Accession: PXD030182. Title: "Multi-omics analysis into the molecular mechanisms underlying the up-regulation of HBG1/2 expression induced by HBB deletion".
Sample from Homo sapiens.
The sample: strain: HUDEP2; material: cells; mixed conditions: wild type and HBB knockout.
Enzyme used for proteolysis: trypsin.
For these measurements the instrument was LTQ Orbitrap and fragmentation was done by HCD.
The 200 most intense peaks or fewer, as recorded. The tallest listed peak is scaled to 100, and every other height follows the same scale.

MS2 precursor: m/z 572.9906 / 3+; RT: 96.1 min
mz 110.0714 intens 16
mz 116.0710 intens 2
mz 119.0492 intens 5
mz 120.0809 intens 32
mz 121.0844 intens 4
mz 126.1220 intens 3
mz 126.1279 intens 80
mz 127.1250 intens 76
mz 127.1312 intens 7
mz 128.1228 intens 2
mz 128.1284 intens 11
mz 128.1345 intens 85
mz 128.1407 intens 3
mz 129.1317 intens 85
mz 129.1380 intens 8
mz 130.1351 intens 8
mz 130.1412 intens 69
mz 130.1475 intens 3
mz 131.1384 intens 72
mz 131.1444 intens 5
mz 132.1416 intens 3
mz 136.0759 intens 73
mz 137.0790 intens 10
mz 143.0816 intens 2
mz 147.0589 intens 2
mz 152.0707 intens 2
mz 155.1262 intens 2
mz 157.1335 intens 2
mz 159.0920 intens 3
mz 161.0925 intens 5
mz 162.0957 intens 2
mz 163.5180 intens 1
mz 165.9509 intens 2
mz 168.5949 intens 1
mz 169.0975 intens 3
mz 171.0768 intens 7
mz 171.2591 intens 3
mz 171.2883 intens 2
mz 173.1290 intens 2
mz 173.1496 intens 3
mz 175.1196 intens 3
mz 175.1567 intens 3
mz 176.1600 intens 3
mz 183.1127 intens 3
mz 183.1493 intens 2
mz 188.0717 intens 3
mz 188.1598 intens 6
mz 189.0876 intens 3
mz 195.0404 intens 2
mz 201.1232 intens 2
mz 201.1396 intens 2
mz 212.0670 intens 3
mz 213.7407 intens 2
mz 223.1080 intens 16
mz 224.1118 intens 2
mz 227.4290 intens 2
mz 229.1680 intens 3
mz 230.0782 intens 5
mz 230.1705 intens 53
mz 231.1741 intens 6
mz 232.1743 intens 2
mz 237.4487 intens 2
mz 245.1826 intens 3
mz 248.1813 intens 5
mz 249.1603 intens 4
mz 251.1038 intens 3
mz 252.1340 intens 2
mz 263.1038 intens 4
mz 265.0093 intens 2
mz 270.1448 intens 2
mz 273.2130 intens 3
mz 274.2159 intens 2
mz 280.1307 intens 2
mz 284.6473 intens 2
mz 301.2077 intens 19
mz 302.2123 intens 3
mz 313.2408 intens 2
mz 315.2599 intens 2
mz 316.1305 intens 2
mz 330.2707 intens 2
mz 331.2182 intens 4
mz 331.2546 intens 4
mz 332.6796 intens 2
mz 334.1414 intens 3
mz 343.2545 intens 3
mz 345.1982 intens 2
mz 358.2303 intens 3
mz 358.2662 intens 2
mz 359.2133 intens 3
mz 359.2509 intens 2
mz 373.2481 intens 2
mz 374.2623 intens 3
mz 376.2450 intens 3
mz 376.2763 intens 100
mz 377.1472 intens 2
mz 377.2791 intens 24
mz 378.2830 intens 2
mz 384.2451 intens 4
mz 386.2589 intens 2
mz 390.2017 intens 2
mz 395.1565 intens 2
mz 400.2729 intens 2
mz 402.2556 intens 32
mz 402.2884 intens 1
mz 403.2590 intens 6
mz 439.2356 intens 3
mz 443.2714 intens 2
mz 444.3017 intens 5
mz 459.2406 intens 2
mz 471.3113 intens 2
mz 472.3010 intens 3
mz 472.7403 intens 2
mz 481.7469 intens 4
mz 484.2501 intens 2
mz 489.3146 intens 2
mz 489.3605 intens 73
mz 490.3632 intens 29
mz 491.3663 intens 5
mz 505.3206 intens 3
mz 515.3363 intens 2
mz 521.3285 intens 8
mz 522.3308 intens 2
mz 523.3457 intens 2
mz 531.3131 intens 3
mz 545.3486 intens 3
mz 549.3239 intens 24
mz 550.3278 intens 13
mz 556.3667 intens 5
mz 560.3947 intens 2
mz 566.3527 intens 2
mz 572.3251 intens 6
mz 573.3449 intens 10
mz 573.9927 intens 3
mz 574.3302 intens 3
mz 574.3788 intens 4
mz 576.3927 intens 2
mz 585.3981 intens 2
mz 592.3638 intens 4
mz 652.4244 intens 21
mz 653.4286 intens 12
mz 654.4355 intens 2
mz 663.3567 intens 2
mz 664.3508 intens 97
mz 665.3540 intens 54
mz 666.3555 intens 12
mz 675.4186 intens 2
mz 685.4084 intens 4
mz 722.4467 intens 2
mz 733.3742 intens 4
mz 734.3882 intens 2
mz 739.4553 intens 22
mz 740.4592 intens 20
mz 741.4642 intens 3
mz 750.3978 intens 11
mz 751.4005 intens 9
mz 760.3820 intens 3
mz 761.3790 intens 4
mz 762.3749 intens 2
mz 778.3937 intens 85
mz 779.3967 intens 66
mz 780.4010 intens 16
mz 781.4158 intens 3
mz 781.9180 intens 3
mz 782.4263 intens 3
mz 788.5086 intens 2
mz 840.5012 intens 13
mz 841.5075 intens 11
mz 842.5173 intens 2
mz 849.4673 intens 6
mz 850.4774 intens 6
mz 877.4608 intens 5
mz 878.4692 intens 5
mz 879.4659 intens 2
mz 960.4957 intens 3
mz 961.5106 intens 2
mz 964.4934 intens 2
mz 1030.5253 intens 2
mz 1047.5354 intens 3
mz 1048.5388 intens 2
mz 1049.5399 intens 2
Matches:
- [+229.1629]-ATFDNVTSYLK[+229.1629]	99%
Modifications: a TMT 6/10/11-plex tag on the N-terminus and a TMT 6/10/11-plex tag on K11
Chemical formula: C73[13C]8H127N15[15N]2O23
Explained intensity: 85%
Backbone bonds with an ion: 10 of 10
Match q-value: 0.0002
Species: Homo sapiens
Order not shown by the fragments: none
Matched peaks: 120.0809 -> imm(F), 121.0844 -> imm(F) M+1, 126.1220 -> reporter, 126.1279 -> reporter, 127.1250 -> reporter, 127.1312 -> reporter, 128.1228 -> reporter, 128.1284 -> reporter, 128.1345 -> reporter, 128.1407 -> reporter, 129.1317 -> reporter, 129.1380 -> reporter, 130.1351 -> reporter, 130.1412 -> reporter, 130.1475 -> reporter, 131.1384 -> reporter, 131.1444 -> reporter, 132.1416 -> reporter M+1, 136.0759 -> imm(Y), 137.0790 -> imm(Y) M+1, 161.0925 -> internal TS-CO, 171.0768 -> internal TS-H2O, 173.1290 -> internal VT-CO, 183.1127 -> internal VT-H2O, 189.0876 -> internal TS, 201.1232 -> internal VT, 223.1080 -> internal SY-CO, 224.1118 -> internal SY-CO M+1, 230.0782 -> internal DN, 230.1705 -> intact tag, 231.1741 -> intact tag M+1, 245.1826 -> y2++, 251.1038 -> internal SY, 263.1038 -> internal FD, 273.2130 -> a1, 301.2077 -> b1, 302.2123 -> b1 M+1, 358.2662 -> y1-H2O, 359.2509 -> y1-NH3, 374.2623 -> a2, 376.2763 -> y1, 377.1472 -> internal FDN, 377.2791 -> y1 M+1, 378.2830 -> y1 M+2, 384.2451 -> b2-H2O, 402.2556 -> b2, 403.2590 -> b2 M+1, 489.3605 -> y2, 490.3632 -> y2 M+1, 491.3663 -> y2 M+2, 521.3285 -> a3, 522.3308 -> a3 M+1, 531.3131 -> b3-H2O, 549.3239 -> b3, 550.3278 -> b3 M+1, 652.4244 -> y3, 653.4286 -> y3 M+1, 654.4355 -> y3 M+2, 664.3508 -> b4, 665.3540 -> b4 M+1, 666.3555 -> b4 M+2, 739.4553 -> y4, 740.4592 -> y4 M+1, 741.4642 -> y4 M+2, 750.3978 -> a5, 751.4005 -> a5 M+1, 760.3820 -> b5-H2O, 778.3937 -> b5, 779.3967 -> b5 M+1, 780.4010 -> b5 M+2, 840.5012 -> y5, 841.5075 -> y5 M+1, 842.5173 -> y5 M+2, 849.4673 -> a6, 850.4774 -> a6 M+1, 877.4608 -> b6, 878.4692 -> b6 M+1, 879.4659 -> b6 M+2, 960.4957 -> b7-H2O, 1047.5354 -> b8-H2O, 1048.5388 -> b8-H2O M+1, 1049.5399 -> b8-H2O M+2